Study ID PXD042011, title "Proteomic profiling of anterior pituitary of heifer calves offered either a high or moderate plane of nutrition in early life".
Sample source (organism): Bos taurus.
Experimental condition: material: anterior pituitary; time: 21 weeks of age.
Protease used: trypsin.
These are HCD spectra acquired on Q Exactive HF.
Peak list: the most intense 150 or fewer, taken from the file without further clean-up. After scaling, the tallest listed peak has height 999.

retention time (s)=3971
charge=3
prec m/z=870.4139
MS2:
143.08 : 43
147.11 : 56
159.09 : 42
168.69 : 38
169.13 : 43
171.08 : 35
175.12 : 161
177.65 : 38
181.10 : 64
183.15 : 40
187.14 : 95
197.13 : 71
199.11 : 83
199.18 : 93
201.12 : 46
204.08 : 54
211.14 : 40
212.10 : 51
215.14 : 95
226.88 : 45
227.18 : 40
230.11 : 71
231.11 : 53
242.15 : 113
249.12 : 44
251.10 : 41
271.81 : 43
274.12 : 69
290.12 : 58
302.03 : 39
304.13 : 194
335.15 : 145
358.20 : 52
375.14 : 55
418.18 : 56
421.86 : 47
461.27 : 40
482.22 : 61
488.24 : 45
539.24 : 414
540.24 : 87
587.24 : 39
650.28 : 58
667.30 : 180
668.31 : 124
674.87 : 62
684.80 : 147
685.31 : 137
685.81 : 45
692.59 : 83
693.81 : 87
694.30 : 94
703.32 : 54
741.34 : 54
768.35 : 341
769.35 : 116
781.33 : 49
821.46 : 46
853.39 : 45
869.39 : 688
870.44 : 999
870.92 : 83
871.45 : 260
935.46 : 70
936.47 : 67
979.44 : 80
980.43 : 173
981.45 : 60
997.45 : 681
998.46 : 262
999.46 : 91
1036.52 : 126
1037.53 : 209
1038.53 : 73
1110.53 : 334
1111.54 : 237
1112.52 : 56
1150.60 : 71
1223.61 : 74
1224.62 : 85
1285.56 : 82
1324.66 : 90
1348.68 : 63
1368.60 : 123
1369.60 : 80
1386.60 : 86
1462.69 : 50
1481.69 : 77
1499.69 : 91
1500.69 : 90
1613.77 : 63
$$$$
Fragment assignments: y1 +R = 175.12, y2 +C[+57.0215] = 335.15, y3 +F = 482.22, y4 +G = 539.24, y5 +Q = 667.30, y6 +T = 768.35, y8 +QT = 997.45, y9 +I = 1110.53, y10 +I = 1223.61, y11 +T = 1324.66, b2 +AA = 143.08, b3 +M[+15.9949] = 290.12, b5 +GA = 418.18, b13 = 1285.56, b14 +T = 1386.60, b14 2+ = 693.81, b15 +I = 1499.69, y5-NH3 = 650.28, y8-H2O = 979.44, y8-NH3 = 980.43, b14-H2O = 1368.60, b14-H2O 2+ = 684.80, b15-H2O = 1481.69, b15-H2O 2+ = 741.34, internal-LT-CO = 187.14, internal-LT-H2O = 197.13, internal-II-CO = 199.18, internal-IS = 201.12, internal-QT-H2O = 212.10, internal-LT = 215.14, internal-II = 227.18, internal-QT = 230.11, internal-IQ = 242.15, y4 iso1 = 540.24, b14-H2O 2+ iso1 = 685.31, b14-H2O 2+ iso2 = 685.81, y6 iso1 = 769.35, y8 iso1 = 998.46, y8 iso2 = 999.46, y9 iso1 = 1111.54, y10 iso1 = 1224.62, b14-H2O iso1 = 1369.60, b15 iso1 = 1500.69
Proposed peptides:
1. AAM[+15.9949]GAGISHMNDLTIIQTTQGFC[+57.0215]R, 85%
2. AAMGAGISHM[+15.9949]NDLTIIQTTQGFC[+57.0215]R, 15%
PTMs: oxidation on M3 and carbamidomethylation on C23; Theoretical neutral mass: 2608.2196 Da; Explained intensity: 54%; Cleavages seen: 13 of 23; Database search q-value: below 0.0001; Source protein: PGM2 protein (PGM2, A6QQ11); Position in protein: 79-102